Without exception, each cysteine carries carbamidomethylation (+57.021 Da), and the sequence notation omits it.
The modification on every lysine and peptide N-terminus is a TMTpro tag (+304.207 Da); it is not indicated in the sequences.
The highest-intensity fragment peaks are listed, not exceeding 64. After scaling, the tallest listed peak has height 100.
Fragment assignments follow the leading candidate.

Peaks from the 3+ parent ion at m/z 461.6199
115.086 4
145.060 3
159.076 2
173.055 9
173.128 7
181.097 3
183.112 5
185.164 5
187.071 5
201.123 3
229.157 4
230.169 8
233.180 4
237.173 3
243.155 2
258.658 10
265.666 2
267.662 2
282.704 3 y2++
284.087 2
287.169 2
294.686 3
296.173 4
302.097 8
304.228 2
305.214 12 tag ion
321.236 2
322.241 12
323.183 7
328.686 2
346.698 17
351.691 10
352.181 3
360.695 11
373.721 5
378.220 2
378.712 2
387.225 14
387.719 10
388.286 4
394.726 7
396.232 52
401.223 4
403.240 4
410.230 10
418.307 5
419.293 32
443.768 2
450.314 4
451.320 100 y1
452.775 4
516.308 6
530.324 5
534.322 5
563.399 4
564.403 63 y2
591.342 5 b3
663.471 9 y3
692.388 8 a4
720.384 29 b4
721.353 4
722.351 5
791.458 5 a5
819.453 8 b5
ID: GTQEVLK
Assignment confidence: 85%
Competing matches: n/a
Theoretical neutral mass: 1381.8426 Da
Matched intensity: 40%
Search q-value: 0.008
From protein: Leucine-rich repeat-containing protein 40 (LRRC40, Q9H9A6)
Position in protein: 357-363
Protein's organism: Homo sapiens
Order not shown by the fragments: G1-Q3

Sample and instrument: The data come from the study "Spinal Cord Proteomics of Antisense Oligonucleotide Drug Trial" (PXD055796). Biological source: Homo sapiens. Conditions of this sample: run type: fraction series; material: spinal cord tissue; extract: high-pH reversed-phase peptide fraction; fraction: 57. Digested with trypsin. Instrument: Orbitrap Astral, HCD.